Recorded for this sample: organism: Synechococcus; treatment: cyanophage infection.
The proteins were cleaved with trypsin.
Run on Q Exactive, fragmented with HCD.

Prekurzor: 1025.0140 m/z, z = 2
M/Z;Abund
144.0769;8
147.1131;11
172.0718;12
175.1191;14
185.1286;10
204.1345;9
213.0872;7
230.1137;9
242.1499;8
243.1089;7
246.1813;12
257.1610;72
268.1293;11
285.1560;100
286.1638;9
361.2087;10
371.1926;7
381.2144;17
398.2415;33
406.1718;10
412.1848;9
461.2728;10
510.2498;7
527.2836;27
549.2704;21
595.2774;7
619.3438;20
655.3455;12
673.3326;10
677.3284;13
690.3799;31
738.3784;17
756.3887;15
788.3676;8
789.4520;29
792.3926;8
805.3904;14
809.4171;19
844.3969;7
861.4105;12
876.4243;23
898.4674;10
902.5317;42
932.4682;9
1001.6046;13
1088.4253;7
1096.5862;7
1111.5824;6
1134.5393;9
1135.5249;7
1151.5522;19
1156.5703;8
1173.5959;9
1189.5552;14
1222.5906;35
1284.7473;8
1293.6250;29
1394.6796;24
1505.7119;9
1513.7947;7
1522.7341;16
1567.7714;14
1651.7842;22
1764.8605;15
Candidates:
1. [+57.0215]-NLLEQTAAQFAQQGMDVK [likely]
Neutral mass: 2048.013 Da
Peak annotations: 144.0769: a1, 147.1131: y1, 172.0718: b1, 230.1137: internal QT, 246.1813: y2, 257.1610: a2, 268.1293: b2-NH3, 285.1560: b2, 361.2087: y3, 371.1926: internal LEQ, 381.2144: b3-NH3, 398.2415: b3, 527.2836: b4, 549.2704: y5, 655.3455: b5, 677.3284: y6, 738.3784: b6-H2O, 756.3887: b6, 788.3676: y7-NH3, 805.3904: y7, 809.4171: b7-H2O, 876.4243: y8, 898.4674: b8, 1151.5522: y10, 1156.5703: b10-NH3, 1173.5959: b10, 1222.5906: y11, 1293.6250: y12, 1394.6796: y13, 1505.7119: y14-NH3, 1522.7341: y14, 1651.7842: y15, 1764.8605: y16